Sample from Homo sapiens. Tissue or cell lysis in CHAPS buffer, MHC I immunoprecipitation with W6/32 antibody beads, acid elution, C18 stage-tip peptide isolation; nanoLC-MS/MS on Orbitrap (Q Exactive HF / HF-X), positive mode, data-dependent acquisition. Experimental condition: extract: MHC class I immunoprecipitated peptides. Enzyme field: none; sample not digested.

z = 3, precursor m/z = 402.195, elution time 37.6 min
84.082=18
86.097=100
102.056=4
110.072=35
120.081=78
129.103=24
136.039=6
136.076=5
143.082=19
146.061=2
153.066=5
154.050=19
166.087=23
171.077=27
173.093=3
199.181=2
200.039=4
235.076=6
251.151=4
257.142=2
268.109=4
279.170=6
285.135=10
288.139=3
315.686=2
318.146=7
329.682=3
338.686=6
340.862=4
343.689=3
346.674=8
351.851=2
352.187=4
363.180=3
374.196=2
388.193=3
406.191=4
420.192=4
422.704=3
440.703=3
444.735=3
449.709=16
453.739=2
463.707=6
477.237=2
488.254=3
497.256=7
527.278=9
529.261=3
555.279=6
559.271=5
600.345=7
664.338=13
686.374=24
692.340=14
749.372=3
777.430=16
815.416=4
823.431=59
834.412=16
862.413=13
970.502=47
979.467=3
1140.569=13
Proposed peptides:
1. SM[Oxidation]FHNRHLF [firm]
Mods: oxidation on M2 | Formula: C54H77N17O13S | Theoretical neutral mass: 1203.5607 Da | Intensity explained: 61% | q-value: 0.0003 | Protein match: Protein arginine N-methyltransferase 1 (PRMT1, Q99873) | Position in protein: 79-87 | Measured neutral mass: 1203.563 Da | Residues whose order the peaks leave open: N5-H7
Peak labels:
84.082=18 = n/a
86.097=100 = imm. L/I
102.056=4 = n/a
110.072=35 = imm. H
120.081=78 = imm. F
129.103=24 = n/a
136.039=6 = n/a
136.076=5 = n/a
143.082=19 = n/a
146.061=2 = n/a
153.066=5 = n/a
154.050=19 = n/a
166.087=23 = y1
171.077=27 = b2-CH4SO
173.093=3 = n/a
199.181=2 = n/a
200.039=4 = n/a
235.076=6 = b2
251.151=4 = HL internal
257.142=2 = FH-CO internal
268.109=4 = n/a
279.170=6 = y2
285.135=10 = FH internal
288.139=3 = n/a
315.686=2 = n/a
318.146=7 = b3-CH4SO
329.682=3 = n/a
338.686=6 = n/a
340.862=4 = n/a
343.689=3 = y5²⁺
346.674=8 = n/a
351.851=2 = n/a
352.187=4 = n/a
363.180=3 = n/a
374.196=2 = n/a
388.193=3 = n/a
406.191=4 = n/a
420.192=4 = n/a
422.704=3 = n/a
440.703=3 = n/a
444.735=3 = n/a
449.709=16 = n/a
453.739=2 = n/a
463.707=6 = b7²⁺
477.237=2 = y7-NH3²⁺
488.254=3 = n/a
497.256=7 = n/a
527.278=9 = n/a
529.261=3 = n/a
555.279=6 = FHNR internal
559.271=5 = y8²⁺
600.345=7 = n/a
664.338=13 = n/a
686.374=24 = y5
692.340=14 = n/a
749.372=3 = n/a
777.430=16 = n/a
815.416=4 = n/a
823.431=59 = y6
834.412=16 = n/a
862.413=13 = b7-CH4SO
970.502=47 = y7
979.467=3 = n/a
1140.569=13 = n/a